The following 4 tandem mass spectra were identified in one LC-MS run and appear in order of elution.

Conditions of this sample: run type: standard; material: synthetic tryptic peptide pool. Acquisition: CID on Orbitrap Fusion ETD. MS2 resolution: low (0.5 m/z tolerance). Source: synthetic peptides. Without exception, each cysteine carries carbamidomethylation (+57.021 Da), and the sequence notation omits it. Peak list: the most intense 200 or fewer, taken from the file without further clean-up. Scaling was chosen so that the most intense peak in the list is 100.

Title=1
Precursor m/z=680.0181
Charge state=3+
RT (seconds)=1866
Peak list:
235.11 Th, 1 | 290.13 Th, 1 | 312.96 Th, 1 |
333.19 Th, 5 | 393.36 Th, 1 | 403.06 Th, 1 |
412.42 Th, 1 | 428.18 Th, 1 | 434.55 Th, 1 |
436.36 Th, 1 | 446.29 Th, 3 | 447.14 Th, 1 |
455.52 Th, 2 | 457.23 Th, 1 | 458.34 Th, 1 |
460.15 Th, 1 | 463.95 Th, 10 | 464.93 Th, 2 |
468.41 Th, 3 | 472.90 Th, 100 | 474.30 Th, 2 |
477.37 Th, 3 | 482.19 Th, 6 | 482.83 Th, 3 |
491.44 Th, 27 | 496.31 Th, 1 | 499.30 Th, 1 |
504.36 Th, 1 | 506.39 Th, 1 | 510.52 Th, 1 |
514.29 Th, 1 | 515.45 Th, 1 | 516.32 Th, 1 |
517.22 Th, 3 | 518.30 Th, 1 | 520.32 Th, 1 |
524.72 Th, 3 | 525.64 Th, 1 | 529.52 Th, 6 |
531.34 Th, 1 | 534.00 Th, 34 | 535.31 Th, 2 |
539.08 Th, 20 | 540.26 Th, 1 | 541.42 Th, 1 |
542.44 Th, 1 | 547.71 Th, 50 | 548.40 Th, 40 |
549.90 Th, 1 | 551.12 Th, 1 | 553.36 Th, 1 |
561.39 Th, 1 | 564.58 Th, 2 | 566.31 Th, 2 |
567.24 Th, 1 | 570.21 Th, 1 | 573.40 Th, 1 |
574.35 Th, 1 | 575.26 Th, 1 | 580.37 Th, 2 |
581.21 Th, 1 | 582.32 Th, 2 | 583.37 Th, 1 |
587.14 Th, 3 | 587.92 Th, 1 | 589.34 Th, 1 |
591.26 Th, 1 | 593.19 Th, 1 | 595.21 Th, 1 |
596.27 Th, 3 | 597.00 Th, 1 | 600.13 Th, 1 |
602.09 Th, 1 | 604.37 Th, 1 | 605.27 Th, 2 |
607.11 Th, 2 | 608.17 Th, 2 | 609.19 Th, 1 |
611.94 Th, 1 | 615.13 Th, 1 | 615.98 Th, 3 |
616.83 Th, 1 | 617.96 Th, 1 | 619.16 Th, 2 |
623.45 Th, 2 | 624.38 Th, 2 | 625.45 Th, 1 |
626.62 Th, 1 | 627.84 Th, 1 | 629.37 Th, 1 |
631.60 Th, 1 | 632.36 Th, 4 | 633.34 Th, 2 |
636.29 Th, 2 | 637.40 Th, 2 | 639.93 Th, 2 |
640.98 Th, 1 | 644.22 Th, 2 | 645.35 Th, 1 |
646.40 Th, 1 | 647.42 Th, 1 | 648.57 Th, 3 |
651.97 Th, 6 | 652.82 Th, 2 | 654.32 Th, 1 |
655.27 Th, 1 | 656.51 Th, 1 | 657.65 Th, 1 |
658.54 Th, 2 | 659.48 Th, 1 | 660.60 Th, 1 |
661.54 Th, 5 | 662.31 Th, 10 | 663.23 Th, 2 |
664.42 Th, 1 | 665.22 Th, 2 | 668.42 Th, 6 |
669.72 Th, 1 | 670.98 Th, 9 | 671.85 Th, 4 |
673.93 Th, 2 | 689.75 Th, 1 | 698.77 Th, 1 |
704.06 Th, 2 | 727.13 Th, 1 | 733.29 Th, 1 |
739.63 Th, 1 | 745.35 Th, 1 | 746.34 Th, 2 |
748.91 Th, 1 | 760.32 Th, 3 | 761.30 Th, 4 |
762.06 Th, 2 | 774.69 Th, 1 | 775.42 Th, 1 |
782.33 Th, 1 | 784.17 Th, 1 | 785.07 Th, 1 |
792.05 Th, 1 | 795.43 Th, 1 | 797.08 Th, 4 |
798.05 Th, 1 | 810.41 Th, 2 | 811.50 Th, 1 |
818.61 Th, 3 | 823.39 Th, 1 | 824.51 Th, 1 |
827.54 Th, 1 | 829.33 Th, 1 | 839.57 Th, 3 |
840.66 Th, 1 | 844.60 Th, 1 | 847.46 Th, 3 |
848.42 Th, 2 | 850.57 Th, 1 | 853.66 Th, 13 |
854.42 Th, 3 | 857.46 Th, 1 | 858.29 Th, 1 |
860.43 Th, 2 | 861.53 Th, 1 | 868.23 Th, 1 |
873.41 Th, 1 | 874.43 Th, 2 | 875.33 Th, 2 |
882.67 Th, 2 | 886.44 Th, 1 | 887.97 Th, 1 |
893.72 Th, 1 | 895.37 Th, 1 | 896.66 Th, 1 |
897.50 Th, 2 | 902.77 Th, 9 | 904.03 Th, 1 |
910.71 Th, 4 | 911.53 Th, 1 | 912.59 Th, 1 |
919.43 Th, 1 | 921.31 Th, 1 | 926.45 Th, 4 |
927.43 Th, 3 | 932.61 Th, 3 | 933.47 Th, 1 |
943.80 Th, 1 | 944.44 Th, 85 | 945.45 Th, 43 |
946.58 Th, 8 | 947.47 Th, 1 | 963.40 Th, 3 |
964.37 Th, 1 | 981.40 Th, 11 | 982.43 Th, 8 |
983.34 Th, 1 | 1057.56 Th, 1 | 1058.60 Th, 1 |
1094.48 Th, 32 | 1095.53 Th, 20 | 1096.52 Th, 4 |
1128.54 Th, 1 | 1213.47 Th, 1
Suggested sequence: SM(+15.99)PLHQISAIPSQDAISAR
Match probability: 98%
Labelled peaks: 333.19 (y3), 446.29 (y4), 517.22 (y5), 632.36 (y6), 760.32 (y7), 847.46 (y8), 944.44 (y9), 472.90 (y9(2+)), 529.52 (y10(2+)), 608.17 (y12(2+)), 902.77 (y17(2+)), 582.32 (b5), 981.40 (b9), 491.44 (b9(2+)), 1094.48 (b10), 547.71 (b10(2+)), 639.93 (b12(2+)), 761.30 (b14(2+)), 853.66 (b16(2+)), 932.61 (b18(2+)), 463.95 (y9-18(2+)), 963.40 (b9-18), 539.08 (b10-18(2+) or b10-17(2+)), 518.30 (y5 M+1), 633.34 (y6 M+1), 945.45 (y9 M+1), 964.37 (b9-18 M+1), 982.43 (b9 M+1), 1095.53 (b10 M+1)

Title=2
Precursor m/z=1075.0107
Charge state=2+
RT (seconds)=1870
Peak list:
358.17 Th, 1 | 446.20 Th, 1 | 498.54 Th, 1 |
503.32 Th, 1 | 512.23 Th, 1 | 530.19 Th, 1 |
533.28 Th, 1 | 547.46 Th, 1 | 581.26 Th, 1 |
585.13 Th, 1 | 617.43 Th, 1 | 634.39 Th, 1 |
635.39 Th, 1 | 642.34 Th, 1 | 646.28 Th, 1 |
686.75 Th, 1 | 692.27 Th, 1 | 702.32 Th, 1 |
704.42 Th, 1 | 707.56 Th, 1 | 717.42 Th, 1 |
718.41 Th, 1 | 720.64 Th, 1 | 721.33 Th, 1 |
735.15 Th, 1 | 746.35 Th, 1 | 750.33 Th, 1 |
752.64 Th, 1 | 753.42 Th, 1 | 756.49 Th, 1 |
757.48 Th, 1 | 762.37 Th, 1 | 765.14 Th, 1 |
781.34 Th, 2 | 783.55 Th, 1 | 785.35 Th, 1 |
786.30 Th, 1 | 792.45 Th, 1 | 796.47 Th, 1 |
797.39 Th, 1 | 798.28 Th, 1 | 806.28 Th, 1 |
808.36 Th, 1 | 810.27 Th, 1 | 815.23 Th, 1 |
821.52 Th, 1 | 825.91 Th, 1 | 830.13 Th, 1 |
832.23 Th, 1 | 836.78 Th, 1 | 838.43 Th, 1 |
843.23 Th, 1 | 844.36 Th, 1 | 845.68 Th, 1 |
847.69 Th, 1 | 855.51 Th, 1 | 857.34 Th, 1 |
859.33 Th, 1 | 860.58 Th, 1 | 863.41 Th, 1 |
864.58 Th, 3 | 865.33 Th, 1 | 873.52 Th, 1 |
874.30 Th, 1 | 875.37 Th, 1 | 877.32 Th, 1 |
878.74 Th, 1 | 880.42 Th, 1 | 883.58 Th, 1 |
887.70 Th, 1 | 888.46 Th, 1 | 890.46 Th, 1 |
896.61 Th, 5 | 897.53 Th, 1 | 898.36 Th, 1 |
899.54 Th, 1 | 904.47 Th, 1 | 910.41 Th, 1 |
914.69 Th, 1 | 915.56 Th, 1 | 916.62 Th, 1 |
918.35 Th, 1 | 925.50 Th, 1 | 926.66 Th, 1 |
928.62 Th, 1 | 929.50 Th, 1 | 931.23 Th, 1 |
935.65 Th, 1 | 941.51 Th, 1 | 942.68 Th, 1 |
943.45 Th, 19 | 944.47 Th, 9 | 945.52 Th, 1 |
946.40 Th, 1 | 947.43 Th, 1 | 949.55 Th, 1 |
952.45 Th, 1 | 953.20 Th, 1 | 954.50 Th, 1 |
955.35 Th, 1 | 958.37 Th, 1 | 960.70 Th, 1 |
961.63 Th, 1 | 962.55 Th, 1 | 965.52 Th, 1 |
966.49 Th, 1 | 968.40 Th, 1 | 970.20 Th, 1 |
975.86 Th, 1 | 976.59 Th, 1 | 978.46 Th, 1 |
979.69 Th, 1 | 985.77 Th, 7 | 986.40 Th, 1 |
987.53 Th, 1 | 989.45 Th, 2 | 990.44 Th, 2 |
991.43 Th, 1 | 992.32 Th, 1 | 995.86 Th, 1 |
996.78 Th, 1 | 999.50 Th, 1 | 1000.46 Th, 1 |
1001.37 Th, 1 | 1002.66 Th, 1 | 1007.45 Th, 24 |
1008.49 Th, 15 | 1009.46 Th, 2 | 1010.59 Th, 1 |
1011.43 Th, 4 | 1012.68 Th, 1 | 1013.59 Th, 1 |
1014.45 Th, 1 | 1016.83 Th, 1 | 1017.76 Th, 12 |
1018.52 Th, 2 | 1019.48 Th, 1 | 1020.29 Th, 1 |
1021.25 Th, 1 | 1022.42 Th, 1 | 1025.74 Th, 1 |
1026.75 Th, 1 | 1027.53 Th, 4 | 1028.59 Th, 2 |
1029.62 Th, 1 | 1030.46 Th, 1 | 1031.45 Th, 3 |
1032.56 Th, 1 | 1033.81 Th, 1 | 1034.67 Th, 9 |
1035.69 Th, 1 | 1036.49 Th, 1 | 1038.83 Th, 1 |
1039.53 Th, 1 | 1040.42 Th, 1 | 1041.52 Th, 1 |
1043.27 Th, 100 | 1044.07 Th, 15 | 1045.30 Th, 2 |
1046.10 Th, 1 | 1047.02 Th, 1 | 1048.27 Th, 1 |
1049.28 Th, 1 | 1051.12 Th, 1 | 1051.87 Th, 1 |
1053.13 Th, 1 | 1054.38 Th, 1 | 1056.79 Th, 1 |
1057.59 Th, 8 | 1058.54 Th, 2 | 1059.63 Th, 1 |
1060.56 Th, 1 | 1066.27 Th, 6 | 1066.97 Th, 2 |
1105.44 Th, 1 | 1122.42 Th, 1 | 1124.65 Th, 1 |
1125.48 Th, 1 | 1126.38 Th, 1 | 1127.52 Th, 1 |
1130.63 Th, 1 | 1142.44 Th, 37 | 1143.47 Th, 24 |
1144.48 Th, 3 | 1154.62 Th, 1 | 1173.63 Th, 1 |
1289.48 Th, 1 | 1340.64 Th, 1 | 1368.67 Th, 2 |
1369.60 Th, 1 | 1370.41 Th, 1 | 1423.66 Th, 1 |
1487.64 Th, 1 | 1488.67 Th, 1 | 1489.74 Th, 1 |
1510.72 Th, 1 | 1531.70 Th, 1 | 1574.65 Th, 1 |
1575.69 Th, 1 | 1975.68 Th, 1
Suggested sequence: DLESLSPREDPEM(+15.99)STALSR
Match probability: 90%
Labelled peaks: 1007.45 (y9), 896.61 (y16(2+)), 1017.76 (y18(2+)), 1027.53 (b9), 1142.44 (b10), 1008.49 (y9 M+1), 1028.59 (b9 M+1), 1143.47 (b10 M+1)

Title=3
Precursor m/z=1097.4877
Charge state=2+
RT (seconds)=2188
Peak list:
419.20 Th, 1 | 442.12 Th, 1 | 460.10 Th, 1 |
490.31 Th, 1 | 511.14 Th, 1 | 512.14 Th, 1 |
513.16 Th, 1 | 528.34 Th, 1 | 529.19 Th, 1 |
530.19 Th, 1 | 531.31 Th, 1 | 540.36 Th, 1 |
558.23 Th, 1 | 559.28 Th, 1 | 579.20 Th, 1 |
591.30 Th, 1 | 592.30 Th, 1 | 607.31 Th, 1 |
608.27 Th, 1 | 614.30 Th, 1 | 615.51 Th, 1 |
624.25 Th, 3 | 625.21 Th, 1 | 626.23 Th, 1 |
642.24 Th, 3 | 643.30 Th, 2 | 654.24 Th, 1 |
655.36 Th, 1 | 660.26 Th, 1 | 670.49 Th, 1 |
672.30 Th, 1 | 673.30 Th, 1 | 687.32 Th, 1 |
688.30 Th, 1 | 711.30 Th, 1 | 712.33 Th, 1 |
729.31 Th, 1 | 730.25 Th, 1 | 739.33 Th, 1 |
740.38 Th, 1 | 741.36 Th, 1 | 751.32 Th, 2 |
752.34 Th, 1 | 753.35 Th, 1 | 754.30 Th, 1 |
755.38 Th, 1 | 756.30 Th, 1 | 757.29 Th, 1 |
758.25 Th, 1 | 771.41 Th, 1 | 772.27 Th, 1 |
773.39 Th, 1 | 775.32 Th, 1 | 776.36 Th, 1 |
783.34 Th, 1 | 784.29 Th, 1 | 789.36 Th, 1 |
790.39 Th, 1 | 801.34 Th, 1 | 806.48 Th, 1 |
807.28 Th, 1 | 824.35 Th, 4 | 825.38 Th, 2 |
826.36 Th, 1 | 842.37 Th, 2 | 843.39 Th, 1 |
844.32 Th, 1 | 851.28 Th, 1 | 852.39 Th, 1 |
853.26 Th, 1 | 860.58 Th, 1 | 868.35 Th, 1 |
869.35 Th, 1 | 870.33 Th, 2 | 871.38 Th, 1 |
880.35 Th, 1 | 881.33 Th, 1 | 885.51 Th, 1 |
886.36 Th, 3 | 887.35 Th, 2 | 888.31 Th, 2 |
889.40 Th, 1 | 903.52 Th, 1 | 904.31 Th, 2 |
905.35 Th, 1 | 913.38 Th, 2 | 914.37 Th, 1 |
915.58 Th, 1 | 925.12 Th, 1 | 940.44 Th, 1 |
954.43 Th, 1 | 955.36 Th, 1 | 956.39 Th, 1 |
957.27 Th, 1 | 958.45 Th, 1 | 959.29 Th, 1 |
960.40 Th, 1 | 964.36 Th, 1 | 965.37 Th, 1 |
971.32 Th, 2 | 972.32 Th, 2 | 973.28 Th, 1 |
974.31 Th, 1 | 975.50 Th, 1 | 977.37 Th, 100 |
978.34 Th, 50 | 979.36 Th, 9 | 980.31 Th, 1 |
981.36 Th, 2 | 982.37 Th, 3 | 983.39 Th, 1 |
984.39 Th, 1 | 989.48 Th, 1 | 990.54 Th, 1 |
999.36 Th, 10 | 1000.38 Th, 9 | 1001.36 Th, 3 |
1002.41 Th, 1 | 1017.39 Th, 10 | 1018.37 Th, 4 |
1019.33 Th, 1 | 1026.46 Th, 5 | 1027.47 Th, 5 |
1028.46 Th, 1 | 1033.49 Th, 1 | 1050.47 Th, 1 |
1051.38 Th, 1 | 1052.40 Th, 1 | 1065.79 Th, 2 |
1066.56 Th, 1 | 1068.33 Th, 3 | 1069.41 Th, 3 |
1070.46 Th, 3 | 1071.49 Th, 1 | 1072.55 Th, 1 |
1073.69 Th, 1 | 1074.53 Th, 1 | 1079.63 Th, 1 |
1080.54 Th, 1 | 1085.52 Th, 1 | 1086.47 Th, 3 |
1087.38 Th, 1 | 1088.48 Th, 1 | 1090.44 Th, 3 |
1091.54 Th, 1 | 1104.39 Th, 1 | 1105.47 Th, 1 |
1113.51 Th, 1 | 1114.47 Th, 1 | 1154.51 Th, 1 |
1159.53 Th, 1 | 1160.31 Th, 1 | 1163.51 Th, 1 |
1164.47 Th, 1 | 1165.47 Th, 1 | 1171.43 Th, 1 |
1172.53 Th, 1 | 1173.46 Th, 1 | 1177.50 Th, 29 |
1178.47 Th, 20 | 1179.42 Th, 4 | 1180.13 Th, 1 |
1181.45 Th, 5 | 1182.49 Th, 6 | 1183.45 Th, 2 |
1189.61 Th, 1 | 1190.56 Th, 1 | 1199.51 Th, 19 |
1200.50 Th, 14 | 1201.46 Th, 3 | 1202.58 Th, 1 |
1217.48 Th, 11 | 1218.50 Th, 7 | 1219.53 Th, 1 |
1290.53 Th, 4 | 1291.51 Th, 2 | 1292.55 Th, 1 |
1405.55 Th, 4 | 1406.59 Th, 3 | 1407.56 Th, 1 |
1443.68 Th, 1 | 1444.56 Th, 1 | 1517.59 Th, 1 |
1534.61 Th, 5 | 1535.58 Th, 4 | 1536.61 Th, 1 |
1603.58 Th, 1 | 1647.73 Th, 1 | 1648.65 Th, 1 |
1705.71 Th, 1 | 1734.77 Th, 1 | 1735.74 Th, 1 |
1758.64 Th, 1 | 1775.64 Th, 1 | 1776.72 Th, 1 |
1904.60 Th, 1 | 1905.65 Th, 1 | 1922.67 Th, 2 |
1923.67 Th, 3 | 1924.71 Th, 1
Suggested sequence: ESENSIEDISLPECTAM(+15.99)PR
Match probability: 99%
Labelled peaks: 751.32 (y6), 977.37 (y8), 1090.44 (y9), 1177.50 (y10), 1290.53 (y11), 1405.55 (y12), 1534.61 (y13), 824.35 (y14(2+)), 904.31 (b8), 1017.39 (b9), 1217.48 (b11), 1922.67 (b17), 642.24 (b6-18), 886.36 (b8-18), 999.36 (b9-18), 1086.47 (b10-18), 1199.51 (b11-18), 643.30 (b6-18 M+1), 752.34 (y6 M+1), 887.35 (b8-18 M+1), 905.35 (b8 M+1), 978.34 (y8 M+1), 1018.37 (b9 M+1), 1091.54 (y9 M+1), 1178.47 (y10 M+1), 1218.50 (b11 M+1), 1291.51 (y11 M+1), 1406.59 (y12 M+1), 1535.58 (y13 M+1), 1923.67 (b17 M+1)

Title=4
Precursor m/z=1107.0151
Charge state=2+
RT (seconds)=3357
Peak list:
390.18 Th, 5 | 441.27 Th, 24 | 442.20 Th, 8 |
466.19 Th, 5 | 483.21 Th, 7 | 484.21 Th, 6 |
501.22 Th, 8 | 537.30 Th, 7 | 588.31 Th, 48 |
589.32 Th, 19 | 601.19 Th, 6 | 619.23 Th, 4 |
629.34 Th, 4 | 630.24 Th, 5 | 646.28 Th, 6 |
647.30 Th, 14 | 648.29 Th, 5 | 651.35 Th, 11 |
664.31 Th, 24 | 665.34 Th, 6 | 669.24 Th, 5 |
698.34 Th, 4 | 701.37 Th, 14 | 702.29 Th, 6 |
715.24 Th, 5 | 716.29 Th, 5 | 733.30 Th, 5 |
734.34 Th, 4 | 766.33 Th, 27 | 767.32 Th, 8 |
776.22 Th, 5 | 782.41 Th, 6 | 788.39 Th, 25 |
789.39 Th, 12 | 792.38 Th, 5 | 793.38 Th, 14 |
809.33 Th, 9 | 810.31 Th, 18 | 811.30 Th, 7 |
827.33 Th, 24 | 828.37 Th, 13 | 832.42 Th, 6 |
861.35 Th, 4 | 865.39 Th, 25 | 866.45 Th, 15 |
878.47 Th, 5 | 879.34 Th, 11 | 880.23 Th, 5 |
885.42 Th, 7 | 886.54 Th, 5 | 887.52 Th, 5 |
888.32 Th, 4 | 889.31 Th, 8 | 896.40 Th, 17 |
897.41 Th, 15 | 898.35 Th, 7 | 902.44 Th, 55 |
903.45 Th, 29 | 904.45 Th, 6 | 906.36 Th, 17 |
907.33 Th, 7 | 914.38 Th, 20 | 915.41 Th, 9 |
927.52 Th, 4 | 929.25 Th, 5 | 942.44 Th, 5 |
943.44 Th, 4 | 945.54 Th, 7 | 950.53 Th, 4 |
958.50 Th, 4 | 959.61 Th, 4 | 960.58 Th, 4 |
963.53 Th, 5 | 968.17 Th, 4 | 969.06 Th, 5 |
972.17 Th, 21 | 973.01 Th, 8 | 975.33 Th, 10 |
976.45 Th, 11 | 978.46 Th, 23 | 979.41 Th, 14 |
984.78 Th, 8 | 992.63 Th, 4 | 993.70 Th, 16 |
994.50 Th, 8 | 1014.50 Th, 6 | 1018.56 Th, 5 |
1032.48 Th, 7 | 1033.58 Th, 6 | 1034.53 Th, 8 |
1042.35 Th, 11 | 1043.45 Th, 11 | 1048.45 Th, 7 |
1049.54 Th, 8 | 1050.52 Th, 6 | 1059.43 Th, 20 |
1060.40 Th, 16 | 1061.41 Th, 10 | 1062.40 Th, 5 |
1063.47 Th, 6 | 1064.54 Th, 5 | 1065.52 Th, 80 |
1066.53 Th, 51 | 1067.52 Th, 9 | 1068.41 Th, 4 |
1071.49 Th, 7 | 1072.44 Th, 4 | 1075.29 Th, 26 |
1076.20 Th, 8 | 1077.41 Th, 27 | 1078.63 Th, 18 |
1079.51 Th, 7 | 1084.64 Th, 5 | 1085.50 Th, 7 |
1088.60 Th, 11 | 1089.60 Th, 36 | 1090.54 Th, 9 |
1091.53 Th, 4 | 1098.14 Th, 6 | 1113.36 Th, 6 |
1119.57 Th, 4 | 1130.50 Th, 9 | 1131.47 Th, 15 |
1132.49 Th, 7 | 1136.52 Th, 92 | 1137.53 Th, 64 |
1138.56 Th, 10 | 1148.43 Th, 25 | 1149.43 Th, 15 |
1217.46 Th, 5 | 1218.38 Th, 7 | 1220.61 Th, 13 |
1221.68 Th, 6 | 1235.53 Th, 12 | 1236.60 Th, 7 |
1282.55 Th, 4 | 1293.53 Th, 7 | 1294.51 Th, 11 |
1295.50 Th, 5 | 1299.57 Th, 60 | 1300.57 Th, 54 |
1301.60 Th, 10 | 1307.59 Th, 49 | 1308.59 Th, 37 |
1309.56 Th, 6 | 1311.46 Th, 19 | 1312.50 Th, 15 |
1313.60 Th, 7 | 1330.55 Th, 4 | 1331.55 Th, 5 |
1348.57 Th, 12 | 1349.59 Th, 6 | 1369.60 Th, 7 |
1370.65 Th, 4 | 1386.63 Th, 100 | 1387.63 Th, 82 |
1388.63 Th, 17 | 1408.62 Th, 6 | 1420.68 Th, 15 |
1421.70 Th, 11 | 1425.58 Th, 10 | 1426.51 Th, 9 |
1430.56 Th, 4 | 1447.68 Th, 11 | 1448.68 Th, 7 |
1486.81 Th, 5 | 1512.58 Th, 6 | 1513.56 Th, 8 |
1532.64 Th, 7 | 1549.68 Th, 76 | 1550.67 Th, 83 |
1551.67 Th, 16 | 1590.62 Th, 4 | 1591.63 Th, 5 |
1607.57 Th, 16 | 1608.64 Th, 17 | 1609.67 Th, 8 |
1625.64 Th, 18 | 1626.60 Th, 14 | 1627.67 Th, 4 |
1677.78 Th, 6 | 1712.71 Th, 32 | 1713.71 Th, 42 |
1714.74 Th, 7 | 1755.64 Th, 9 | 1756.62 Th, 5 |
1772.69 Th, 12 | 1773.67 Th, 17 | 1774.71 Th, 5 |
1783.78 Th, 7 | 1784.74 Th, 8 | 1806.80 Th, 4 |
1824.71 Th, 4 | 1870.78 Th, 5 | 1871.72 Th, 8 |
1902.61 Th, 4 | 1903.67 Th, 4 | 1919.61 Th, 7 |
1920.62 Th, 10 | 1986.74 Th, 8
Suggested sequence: NIDSAYYSYAYNSIFFFK
Match probability: 99%
Labelled peaks: 441.27 (y3), 588.31 (y4), 701.37 (y5), 788.39 (y6), 902.44 (y7), 1065.52 (y8), 1136.52 (y9), 1299.57 (y10), 1386.63 (y11), 1549.68 (y12), 1712.71 (y13), 1783.78 (y14), 1870.78 (y15), 993.70 (y16(2+)), 501.22 (b5), 664.31 (b6), 827.33 (b7), 914.38 (b8), 1077.41 (b9), 1148.43 (b10), 1311.46 (b11), 1425.58 (b12), 1512.58 (b13), 1625.64 (b14), 1772.69 (b15), 885.42 (y7-17), 1048.45 (y8-17), 1119.57 (y9-17), 1282.55 (y10-17), 1369.60 (y11-17), 1532.64 (y12-17), 483.21 (b5-18), 646.28 (b6-18), 647.30 (b6-17), 809.33 (b7-18), 810.31 (b7-17), 896.40 (b8-18), 1059.43 (b9-18), 1130.50 (b10-18), 1131.47 (b10-17), 1293.53 (b11-18), 1294.51 (b11-17), 1408.62 (b12-17), 1607.57 (b14-18), 1755.64 (b15-17), 442.20 (y3 M+1), 589.32 (y4 M+1), 648.29 (b6-17 M+1), 665.34 (b6 M+1), 702.29 (y5 M+1), 789.39 (y6 M+1), 811.30 (b7-17 M+1), 828.37 (b7 M+1), 886.54 (y7-17 M+1), 903.45 (y7 M+1), 915.41 (b8 M+1), 1066.53 (y8 M+1), 1132.49 (b10-17 M+1), 1137.53 (y9 M+1), 1149.43 (b10 M+1), 1295.50 (b11-17 M+1), 1300.57 (y10 M+1), 1312.50 (b11 M+1), 1370.65 (y11-17 M+1), 1387.63 (y11 M+1), 1426.51 (b12 M+1), 1550.67 (y12 M+1), 1626.60 (b14 M+1), 1713.71 (y13 M+1), 1756.62 (b15-17 M+1), 1784.74 (y14 M+1)